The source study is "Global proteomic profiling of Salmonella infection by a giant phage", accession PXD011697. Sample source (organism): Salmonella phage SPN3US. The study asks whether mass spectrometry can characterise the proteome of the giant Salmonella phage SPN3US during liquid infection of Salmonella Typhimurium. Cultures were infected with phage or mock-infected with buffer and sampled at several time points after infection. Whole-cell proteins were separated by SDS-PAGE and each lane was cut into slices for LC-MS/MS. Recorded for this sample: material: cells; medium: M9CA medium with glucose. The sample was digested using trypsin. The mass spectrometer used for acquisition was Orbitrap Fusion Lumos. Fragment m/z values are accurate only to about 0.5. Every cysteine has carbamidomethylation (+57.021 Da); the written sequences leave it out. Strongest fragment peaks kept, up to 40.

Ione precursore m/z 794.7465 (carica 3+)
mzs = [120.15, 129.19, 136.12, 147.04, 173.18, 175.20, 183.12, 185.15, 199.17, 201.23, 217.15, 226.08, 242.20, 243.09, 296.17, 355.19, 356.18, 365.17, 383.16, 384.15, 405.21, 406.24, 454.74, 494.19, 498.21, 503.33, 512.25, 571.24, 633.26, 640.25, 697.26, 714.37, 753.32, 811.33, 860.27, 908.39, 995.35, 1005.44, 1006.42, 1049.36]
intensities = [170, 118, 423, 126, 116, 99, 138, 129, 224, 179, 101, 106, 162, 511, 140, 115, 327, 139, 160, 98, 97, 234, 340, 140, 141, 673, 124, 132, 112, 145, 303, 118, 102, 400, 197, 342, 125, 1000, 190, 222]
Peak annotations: y1 = 147.04 | y6 = 714.37 | y7 = 811.33 | y7(2+) = 406.24 | y8 = 908.39 | y8(2+) = 454.74 | y9(2+) = 503.33 | b2 = 183.12 | b3 = 296.17 | b4 = 383.16 | b5 = 512.25 | b6 = 640.25 | b7 = 697.26 | b8 = 860.27 | b11(2+) = 633.26 | y2-18 = 242.20 | y2-17 = 243.09 | y3-17 = 356.18 | b4-18 = 365.17 | b5-18 = 494.19 | a9 = 995.35 | y3-18 or a4 = 355.19 | y9 or b18(2+) = 1005.44 | Imm-Y = 136.12
Candidates, best first:
#1 Q(-nh3)ALSEQGYYLQLPPPPEDLLK: 60%
#2 QALSEQ(-nh3)GYYLQLPPPPEDLLK: 5%